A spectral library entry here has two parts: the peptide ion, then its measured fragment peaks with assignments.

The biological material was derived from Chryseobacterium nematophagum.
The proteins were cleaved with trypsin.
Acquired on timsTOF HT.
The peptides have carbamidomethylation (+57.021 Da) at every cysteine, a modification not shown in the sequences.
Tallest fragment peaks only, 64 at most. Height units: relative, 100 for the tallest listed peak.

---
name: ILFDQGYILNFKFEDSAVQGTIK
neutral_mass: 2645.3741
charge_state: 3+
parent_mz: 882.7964
productMz: [355.236, 489.266, 503.290, 577.270, 617.326, 649.602, 661.842, 714.050, 720.044, 732.313, 735.209, 736.923, 755.558, 773.689, 776.965, 787.419, 792.913, 803.473, 805.359, 815.640, 828.409, 837.416, 838.425, 845.443, 846.109, 865.462, 871.454, 905.499, 909.675, 923.952, 948.404, 981.534, 1016.057, 1038.062, 1050.543, 1077.596, 1129.063, 1139.577, 1143.707, 1151.046, 1202.598, 1211.630, 1267.146, 1469.776, 1583.848, 1613.837, 1619.885, 1696.889, 1973.047, 2030.046, 2030.054, 2141.091, 2158.125, 2273.147, 2274.181, 2419.220, 2420.210, 2422.212, 2534.290, 2628.396, 2646.380, 2647.283, 2649.400, 2650.348]
intensity: [2, 4, 2, 2, 5, 2, 2, 2, 2, 2, 2, 4, 2, 2, 2, 2, 5, 3, 2, 2, 2, 2, 2, 5, 2, 3, 2, 2, 2, 2, 2, 3, 3, 3, 2, 2, 2, 4, 2, 2, 2, 5, 3, 5, 3, 3, 12, 12, 5, 18, 17, 5, 8, 15, 5, 20, 70, 28, 4, 9, 100, 5, 19, 12]
ion: [null, "b4", null, null, "b5", null, "y12^2", null, null, null, null, null, null, null, null, null, null, "y8", null, null, null, "b7", "b7+i", null, null, null, null, "y16^2", null, null, null, null, null, null, null, null, null, null, null, null, null, null, "y22^2", "y13", null, null, null, "y15", "y17", null, "y18", "y19-NH3", "y19", "y20", null, null, "y21", null, null, null, "precursor", null, null, null]
Certainty: 99%

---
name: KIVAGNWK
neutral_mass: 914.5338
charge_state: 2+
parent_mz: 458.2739
productMz: [333.189, 353.221, 364.241, 389.239, 394.243, 394.742, 408.242, 414.213, 427.276, 429.186, 432.737, 441.215, 447.246, 453.269, 469.223, 500.261, 500.269, 502.325, 504.259, 513.162, 518.293, 528.251, 530.271, 556.322, 558.257, 566.329, 575.293, 576.288, 581.360, 599.376, 626.262, 629.329, 639.324, 640.264, 643.265, 656.344, 657.331, 657.364, 659.282, 674.364, 694.312, 723.319, 741.321, 741.433, 741.439, 742.399, 760.419, 770.418, 770.453, 772.362, 787.445, 788.464, 797.442, 808.405, 826.410, 836.389, 854.405, 855.413, 859.400, 880.475, 898.509, 916.520, 916.549, 917.440]
intensity: [11, 4, 5, 14, 4, 5, 4, 4, 4, 5, 4, 3, 4, 7, 3, 12, 4, 16, 20, 5, 4, 7, 4, 7, 6, 7, 29, 8, 5, 41, 4, 5, 6, 4, 6, 6, 5, 25, 15, 100, 6, 7, 4, 4, 4, 6, 4, 5, 3, 4, 52, 4, 5, 4, 4, 6, 4, 5, 5, 5, 24, 93, 8, 4]
ion: ["y2", null, null, null, null, null, null, null, null, "int(AGNW)", null, null, null, null, null, null, null, null, "y4", null, null, null, null, null, "y5-NH3", "b6-NH3", "y5", null, null, null, null, null, null, null, null, null, "y6-NH3", null, null, "y6", null, null, null, null, null, null, null, "y7-NH3", null, null, "y7", null, null, null, null, null, null, null, null, null, null, null, null, null]
Certainty: 99%